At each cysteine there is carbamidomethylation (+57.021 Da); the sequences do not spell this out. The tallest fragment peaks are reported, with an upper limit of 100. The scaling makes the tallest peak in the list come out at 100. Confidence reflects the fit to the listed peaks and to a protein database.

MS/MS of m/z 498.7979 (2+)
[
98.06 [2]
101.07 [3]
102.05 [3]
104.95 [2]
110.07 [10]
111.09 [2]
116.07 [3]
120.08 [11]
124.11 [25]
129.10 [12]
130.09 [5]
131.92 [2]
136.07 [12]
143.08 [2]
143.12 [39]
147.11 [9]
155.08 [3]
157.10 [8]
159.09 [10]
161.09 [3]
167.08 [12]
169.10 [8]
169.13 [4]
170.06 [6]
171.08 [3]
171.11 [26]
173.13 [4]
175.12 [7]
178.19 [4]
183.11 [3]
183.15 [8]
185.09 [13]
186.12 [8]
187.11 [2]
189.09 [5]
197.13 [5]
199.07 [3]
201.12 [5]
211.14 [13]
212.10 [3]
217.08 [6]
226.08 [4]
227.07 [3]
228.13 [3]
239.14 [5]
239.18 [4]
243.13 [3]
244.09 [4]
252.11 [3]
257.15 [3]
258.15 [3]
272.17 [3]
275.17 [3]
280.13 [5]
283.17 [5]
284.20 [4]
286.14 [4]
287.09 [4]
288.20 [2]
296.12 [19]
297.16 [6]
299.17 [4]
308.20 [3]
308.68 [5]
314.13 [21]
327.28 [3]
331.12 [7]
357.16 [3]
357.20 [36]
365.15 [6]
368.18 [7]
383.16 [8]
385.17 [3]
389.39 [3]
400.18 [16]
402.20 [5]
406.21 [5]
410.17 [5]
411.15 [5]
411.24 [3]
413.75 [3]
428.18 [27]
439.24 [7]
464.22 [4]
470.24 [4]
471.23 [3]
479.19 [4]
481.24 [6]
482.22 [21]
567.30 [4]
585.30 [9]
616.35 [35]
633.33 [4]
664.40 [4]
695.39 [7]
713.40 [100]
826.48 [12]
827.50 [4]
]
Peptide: GILPPLMQK, 99%
Modified residues: none; Chemical formula: C46H81N11O11S; Share of listed intensity explained: 39%; Backbone bonds with an ion: 6 of 8
Marked peaks: 713.40 y6+; 143.12 a2+; 357.20 y6++; 616.35 y5+; 171.11 b2+; 129.10 y1-H2O+; 826.48 y7+; 147.11 y1+; 439.24 internal PPLM; 130.09 y1-NH3+; 406.21 y3+; 308.68 y5++; 470.24 internal PLMQ; 284.20 b3+; 567.30 internal PPLMQ; 275.17 y2+; 308.20 internal LPP; 258.15 y2-NH3+; 101.07 Q immonium; 413.75 y7++

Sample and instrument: Source organism: Homo sapiens. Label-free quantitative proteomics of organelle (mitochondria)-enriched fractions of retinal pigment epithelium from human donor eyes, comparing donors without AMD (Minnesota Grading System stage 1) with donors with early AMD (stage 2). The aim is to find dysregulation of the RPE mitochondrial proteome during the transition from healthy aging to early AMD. The sample: material: retinal pigment epithelium, organelle-enriched fraction; clinical group: no AMD (Minnesota Grading System stage 1). Proteins were proteolysed with trypsin. Measurements were performed with Orbitrap Fusion Lumos as the instrument.